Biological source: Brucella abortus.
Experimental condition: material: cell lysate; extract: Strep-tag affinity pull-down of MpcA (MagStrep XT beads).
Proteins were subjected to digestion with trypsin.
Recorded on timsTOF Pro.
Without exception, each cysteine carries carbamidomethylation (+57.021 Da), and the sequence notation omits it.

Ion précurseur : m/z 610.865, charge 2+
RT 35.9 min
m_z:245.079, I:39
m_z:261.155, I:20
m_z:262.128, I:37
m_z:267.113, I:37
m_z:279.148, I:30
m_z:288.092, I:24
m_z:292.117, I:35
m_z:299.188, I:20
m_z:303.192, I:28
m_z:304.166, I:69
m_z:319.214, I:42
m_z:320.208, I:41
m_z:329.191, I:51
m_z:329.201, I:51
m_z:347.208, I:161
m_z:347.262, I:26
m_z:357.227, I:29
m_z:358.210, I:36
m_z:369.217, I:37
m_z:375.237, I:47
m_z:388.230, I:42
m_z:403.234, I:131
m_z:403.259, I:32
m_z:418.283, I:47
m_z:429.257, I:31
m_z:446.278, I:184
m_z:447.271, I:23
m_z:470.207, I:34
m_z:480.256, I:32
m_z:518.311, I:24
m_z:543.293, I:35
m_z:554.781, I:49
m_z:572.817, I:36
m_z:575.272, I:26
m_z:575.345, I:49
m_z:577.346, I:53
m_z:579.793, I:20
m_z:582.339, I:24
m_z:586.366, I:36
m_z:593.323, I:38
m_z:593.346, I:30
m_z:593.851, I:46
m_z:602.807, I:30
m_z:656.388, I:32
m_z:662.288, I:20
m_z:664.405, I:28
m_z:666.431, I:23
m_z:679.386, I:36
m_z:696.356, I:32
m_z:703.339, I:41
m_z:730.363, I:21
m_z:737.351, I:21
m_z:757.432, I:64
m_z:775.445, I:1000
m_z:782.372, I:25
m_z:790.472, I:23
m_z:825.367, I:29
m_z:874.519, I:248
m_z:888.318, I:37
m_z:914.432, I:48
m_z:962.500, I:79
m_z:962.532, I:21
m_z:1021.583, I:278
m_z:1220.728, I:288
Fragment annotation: y5 = 577.346; y7 +PT = 775.445; y7^2 = 388.230; y8 +V = 874.519; y9 +F = 1021.583; y10^2 +K = 575.345; b3 +AKF = 347.208; b4 +V = 446.278; y7-H2O = 757.432; b3-H2O = 329.201; b4-NH3 = 429.257; a3 = 319.214; a4 = 418.283; internal-KFV = 375.237; internal-IFAA = 403.234
Top candidate: AKFVPTIFAAR
Est. probability: 99%
Modifications: none; Bond coverage: 5 of 10; Protein: Small ribosomal subunit protein uS4 (rpsD, Q57DS5); Protein's organism: Brucella abortus; Neutral mass: 1219.715 Da; Stretches of unproven order: P5-T6, I7-R11